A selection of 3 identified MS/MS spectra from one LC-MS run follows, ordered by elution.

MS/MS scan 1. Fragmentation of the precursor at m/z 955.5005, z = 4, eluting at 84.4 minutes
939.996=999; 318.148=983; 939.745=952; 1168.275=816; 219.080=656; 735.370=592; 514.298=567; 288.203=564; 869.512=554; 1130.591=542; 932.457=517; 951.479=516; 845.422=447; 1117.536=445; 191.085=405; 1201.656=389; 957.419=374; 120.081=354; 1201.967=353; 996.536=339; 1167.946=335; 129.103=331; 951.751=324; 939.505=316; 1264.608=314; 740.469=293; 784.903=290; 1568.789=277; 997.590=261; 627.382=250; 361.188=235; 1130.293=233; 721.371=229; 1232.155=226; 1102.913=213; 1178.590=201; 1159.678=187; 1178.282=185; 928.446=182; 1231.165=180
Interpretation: M[Oxidation]AVLNEQVKEAEGSSAEYKKEIEELKELLPEIR
Estimated probability: 0.90
Competing matches: none in contention
PTMs: oxidation on M1
Calculated mass: 3817.9659 Da
Mass error: +1.8 ppm
Bonds covered: 8 of 32
Fragment matches:
318.148 → b3
1168.275 → y30³⁺ iso1
219.080 → b2
514.298 → y4
288.203 → y2
869.512 → y7
191.085 → a2
1167.946 → y30³⁺
939.505 → precursor-CH4SO⁴⁺
740.469 → y6
627.382 → y5
1231.165 → y21²⁺

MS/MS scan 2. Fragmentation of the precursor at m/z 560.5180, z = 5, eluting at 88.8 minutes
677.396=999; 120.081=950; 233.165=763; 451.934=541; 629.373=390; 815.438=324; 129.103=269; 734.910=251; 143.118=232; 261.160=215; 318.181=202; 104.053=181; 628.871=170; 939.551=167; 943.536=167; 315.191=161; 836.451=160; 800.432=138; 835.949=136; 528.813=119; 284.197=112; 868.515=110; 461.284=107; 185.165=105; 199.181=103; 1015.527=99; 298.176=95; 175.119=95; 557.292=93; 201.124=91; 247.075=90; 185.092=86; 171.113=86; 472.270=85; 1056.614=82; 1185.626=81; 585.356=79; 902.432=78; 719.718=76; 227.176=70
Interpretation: LFGLLVKDIEAMDPSILKGEPATGKR
Estimated probability: 0.99
Competing matches: none in contention
PTMs: none
Calculated mass: 2797.5412 Da
Mass error: +4.4 ppm
Bonds covered: 14 of 25
Fragment matches:
677.396 → y13²⁺
120.081 → Imm-F
233.165 → a2
451.934 → y13³⁺
629.373 → y6
815.438 → y8
734.910 → y14²⁺
143.118 → internal-GL-CO
261.160 → b2
318.181 → b3
104.053 → Imm-M
628.871 → y12²⁺
943.536 → y9
315.191 → y6²⁺
836.451 → y16²⁺ iso1
800.432 → y15²⁺
835.949 → y16²⁺
528.813 → y10²⁺
284.197 → internal-GLL
461.284 → y4
199.181 → internal-LL-CO
298.176 → internal-PSI
175.119 → y1
201.124 → internal-SI
247.075 → internal-MD
185.092 → internal-PS
171.113 → internal-GL
472.270 → y9²⁺
1056.614 → y10
585.356 → y11²⁺
227.176 → internal-LL

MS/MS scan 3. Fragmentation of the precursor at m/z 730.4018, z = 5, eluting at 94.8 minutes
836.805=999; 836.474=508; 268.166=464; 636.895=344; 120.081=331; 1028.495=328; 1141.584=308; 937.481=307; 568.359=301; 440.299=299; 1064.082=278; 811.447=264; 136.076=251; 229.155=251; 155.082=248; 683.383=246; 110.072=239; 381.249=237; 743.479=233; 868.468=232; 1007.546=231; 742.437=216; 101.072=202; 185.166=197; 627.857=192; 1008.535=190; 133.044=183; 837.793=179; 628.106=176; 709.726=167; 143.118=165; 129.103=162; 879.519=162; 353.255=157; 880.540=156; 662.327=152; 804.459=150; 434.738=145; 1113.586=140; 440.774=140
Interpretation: RAIVQDQGC[Carbamidomethyl]LPGLILFMDHPNPPVVHSALLALR
Estimated probability: 0.90
Competing matches: none in contention
PTMs: carbamidomethylation on C9
Calculated mass: 3646.9592 Da
Mass error: +3.7 ppm
Bonds covered: 13 of 32
Fragment matches:
836.805 → y23³⁺ iso1
836.474 → y23³⁺
268.166 → internal-LPG
636.895 → y12²⁺
120.081 → Imm-F
1028.495 → b9
1141.584 → b10
568.359 → b5
440.299 → b4
1064.082 → y19²⁺
811.447 → b7
155.082 → internal-PG
683.383 → b6
110.072 → Imm-H
381.249 → internal-LPGL
743.479 → y7
868.468 → b8
1007.546 → y18²⁺
742.437 → y14²⁺
101.072 → Imm-Q
133.044 → Imm-C(cam)
709.726 → y19³⁺
880.540 → y8
434.738 → b8²⁺
1113.586 → a10
440.774 → y8²⁺

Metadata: Sample: Homo sapiens. Sample conditions: extract: whole proteome; method: triplex SILAC (light/medium/heavy), basic reversed-phase fractionation, Q Exactive; silac mix: light DMSO, medium lenalidomide 1 uM, heavy lenalidomide 10 uM; fraction: 10. Proteins were subjected to digestion with trypsin. Fragmented using HCD.